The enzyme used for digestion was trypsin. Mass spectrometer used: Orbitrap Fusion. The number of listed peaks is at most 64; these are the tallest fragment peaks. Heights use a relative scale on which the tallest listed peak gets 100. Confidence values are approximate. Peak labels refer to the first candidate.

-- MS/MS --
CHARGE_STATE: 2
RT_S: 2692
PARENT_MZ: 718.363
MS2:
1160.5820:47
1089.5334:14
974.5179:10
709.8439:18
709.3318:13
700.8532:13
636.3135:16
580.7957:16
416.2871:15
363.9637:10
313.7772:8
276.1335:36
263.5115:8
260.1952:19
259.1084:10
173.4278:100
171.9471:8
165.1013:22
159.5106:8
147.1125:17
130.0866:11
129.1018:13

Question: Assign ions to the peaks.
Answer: 129.1018 y1-H2O, 130.0866 y1-NH3, 147.1125 y1, 259.1084 b2-NH3, 260.1952 y2, 276.1335 b2, 416.2871 y4, 580.7957 y11++, 636.3135 y12-NH3++, 709.8439 prec-NH3++, 974.5179 y9, 1089.5334 y10, 1160.5820 y11

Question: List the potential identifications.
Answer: FQADSNKNDGVLK
Assignment confidence: 99%
Not ruled out: none